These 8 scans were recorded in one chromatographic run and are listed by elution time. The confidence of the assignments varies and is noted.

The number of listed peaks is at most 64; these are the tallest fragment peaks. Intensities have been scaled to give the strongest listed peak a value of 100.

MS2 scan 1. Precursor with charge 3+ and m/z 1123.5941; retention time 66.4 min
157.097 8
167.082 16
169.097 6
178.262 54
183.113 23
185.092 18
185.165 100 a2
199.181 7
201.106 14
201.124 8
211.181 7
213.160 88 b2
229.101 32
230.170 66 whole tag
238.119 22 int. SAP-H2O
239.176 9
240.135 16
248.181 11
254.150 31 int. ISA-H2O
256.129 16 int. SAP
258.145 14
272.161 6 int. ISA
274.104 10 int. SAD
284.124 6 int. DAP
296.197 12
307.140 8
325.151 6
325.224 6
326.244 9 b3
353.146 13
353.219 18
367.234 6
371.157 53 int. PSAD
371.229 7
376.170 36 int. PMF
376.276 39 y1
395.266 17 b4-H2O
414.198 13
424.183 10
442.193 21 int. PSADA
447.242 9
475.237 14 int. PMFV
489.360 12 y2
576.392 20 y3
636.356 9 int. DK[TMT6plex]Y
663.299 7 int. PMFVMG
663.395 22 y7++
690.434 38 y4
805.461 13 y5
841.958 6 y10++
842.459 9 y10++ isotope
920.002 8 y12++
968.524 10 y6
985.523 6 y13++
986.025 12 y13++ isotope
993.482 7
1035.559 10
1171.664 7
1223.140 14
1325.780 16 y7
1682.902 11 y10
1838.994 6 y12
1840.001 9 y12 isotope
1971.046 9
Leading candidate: VIISAPSADAPMFVMGVNQDK[TMT6plex]YDNSLK[TMT6plex] 90%
Order not fixed by the main ion series: V1-I2, S4-V14, G16-V17, N18-D20

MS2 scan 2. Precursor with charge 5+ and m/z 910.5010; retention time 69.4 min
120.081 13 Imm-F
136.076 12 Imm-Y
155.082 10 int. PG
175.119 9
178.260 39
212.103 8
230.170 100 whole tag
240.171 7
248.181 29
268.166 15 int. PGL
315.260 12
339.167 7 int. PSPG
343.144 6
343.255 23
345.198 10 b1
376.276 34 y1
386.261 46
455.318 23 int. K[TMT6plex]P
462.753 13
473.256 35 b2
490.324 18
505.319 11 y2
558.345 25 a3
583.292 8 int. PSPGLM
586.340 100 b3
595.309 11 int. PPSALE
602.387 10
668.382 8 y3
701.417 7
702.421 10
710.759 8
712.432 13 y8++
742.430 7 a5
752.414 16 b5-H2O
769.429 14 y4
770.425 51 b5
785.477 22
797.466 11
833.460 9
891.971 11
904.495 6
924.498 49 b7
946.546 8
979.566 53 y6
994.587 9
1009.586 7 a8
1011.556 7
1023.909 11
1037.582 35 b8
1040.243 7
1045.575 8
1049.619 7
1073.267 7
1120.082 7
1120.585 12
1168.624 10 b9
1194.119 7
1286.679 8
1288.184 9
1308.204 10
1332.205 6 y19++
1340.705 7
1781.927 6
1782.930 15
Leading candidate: [TMT6plex]-DQIPSPGLMVFP[Oxidation]K[TMT6plex]PPSALEYTYSMSK[TMT6plex]PLTYEK[TMT6plex] with an M+1 precursor 35%; else [TMT6plex]-DQIPSPGLMVFPK[TMT6plex]PPSALEYTYSM[Oxidation]SK[TMT6plex]PLTYEK[TMT6plex] with an M+1 precursor 35%; else [TMT6plex]-DQIPSPGLM[Oxidation]VFPK[TMT6plex]PPSALEYTYSMSK[TMT6plex]PLTYEK[TMT6plex] with an M+1 precursor 5%; else [TMT6plex]-DQIPSPGLMVFPK[TMT6plex]P[Oxidation]PSALEYTYSMSK[TMT6plex]PLTYEK[TMT6plex] with an M+1 precursor 5%; else something else 20%
Localization is not certain.

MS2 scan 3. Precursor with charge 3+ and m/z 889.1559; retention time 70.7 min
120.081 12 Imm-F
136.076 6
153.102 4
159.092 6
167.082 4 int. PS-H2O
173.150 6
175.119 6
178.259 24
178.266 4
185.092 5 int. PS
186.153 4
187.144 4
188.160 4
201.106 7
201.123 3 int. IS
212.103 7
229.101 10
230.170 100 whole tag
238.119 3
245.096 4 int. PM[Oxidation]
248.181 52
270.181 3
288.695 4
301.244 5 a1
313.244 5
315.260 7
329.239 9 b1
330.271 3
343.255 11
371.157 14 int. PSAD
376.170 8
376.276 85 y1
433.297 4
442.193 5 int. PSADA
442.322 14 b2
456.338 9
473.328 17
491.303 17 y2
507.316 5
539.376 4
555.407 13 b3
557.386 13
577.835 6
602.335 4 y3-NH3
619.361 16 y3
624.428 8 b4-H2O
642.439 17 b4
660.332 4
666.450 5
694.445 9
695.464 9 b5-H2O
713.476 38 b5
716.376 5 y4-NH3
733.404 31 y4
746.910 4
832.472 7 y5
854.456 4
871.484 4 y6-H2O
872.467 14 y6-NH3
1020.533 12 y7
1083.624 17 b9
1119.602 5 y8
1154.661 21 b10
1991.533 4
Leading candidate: [TMT6plex]-VIISAPSADAPM[Oxidation]FVMGVNQDK[TMT6plex] with an M+1 precursor 80%; else [TMT6plex]-VIISAPSADAP[Oxidation]MFVMGVNQDK[TMT6plex] with an M+1 precursor 10%
Localization is not certain.

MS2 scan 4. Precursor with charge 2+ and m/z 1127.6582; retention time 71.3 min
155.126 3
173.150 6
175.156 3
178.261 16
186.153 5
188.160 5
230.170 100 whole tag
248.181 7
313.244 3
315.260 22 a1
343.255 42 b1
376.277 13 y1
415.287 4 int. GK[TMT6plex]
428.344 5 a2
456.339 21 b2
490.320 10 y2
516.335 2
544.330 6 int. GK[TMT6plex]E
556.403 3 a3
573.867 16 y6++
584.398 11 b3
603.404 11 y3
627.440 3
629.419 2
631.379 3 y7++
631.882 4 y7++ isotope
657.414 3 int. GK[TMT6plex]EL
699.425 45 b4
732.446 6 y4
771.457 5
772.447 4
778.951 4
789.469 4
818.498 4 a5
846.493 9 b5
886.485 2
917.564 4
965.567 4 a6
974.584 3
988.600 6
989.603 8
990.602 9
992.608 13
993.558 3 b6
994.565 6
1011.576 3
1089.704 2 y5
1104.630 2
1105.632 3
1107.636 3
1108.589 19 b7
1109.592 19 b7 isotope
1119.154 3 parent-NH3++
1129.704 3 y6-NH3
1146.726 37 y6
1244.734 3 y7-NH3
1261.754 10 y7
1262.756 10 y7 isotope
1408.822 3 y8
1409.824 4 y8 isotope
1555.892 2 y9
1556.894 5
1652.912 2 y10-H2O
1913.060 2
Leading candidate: [TMT6plex]-LLQDFFN[Deamidated]GK[TMT6plex]ELNK[TMT6plex] 50%; else [TMT6plex]-ILQDFFN[Deamidated]GK[TMT6plex]ELNK[TMT6plex] 50%
Mass alone cannot separate the I and L versions.

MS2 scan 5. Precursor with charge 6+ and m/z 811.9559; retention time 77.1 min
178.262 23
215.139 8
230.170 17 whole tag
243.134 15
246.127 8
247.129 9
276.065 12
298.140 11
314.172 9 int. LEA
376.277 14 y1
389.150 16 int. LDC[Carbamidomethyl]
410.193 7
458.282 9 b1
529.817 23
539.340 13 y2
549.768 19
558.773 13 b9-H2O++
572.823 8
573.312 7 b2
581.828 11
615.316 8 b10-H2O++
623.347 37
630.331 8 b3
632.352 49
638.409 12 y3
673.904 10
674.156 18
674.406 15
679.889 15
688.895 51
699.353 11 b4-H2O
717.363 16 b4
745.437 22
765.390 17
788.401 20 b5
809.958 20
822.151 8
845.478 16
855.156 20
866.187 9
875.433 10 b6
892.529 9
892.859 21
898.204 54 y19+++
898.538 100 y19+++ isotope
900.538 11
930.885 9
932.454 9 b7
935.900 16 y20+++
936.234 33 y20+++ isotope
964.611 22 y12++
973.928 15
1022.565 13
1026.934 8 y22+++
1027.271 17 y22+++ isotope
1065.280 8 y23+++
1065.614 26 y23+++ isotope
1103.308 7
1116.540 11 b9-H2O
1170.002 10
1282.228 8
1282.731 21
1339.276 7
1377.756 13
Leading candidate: [TMT6plex]-K[Succinyl]DGSASGTTLLEALDC[Carbamidomethyl]ILPPTRPTDK[TMT6plex]PLRLPLQDVYK[TMT6plex] 40%; else something else 60%

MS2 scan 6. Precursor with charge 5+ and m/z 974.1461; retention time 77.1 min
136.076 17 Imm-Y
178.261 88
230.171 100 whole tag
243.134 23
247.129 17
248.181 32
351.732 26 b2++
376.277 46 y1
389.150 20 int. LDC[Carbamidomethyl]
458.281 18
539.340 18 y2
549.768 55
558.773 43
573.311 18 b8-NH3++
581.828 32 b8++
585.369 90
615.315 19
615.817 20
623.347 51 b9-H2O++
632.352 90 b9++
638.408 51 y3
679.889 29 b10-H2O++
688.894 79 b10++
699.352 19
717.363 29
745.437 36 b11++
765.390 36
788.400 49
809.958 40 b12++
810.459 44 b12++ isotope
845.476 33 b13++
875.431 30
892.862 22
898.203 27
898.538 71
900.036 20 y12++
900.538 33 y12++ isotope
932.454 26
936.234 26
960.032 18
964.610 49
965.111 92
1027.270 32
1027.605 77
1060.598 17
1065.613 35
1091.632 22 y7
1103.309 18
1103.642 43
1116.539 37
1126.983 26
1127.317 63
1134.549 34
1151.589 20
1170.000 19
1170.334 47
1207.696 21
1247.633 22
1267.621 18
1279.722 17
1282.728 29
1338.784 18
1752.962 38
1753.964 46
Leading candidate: [TMT6plex]-K[TMT6plex]DGSASGTTLLEALDC[Carbamidomethyl]ILPPTRPTDK[Succinyl]PLRLPLQDVYK[TMT6plex] 30%; else something else 70%

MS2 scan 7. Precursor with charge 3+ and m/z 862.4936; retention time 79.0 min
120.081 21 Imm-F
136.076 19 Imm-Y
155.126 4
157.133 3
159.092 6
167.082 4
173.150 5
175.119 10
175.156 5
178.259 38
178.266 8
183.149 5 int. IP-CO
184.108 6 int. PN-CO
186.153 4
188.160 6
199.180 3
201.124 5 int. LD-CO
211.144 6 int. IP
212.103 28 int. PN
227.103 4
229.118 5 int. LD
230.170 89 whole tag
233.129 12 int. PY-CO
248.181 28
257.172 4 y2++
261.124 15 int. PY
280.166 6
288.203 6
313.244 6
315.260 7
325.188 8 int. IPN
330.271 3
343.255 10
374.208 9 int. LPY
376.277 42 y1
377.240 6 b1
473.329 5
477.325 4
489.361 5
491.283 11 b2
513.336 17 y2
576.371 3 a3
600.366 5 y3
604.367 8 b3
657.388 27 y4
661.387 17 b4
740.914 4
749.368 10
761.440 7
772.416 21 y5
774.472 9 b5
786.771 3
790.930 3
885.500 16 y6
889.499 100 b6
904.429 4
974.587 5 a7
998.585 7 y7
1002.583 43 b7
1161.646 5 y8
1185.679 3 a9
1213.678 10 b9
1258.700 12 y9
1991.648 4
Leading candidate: [TMT6plex]-FNLGLDIPNLPYLIDGSHK[TMT6plex] with an M+1 precursor 99%
Order not fixed by the main ion series: P8-N9

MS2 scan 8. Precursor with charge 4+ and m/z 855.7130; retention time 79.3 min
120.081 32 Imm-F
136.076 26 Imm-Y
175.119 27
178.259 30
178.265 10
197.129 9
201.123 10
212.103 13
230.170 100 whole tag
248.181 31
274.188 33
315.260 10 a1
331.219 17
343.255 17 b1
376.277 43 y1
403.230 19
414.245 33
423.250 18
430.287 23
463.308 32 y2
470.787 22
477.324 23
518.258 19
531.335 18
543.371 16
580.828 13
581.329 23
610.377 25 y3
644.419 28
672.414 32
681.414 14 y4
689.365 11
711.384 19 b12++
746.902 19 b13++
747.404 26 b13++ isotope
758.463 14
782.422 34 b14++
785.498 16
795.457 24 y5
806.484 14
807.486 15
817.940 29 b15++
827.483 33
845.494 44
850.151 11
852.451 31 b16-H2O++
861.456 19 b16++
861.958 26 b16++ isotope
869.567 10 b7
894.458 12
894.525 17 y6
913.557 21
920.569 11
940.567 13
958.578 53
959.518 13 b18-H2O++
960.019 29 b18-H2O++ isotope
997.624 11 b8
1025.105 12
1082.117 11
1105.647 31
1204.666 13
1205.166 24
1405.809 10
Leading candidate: [TMT6plex]-ILASALAQHN[Deamidated]GDAAASLTVAEQYVNAFSK[TMT6plex] 95%
Order not fixed by the main ion series: L2-A7, H9-D12, L17-Y23

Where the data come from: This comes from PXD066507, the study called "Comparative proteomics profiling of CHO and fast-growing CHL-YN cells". The sample was obtained from Cricetulus griseus. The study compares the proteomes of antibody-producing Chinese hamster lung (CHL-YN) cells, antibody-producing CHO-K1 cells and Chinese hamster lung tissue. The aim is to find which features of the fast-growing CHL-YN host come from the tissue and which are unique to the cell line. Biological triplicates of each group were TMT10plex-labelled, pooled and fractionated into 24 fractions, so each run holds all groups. Sample details: tmt channels: CHO-K1-IgG cells, CHL-YN-IgG cells, lung tissue (triplicates); fraction: 24. For digestion, trypsin was used. Instrument and fragmentation method: Orbitrap Fusion Lumos, HCD.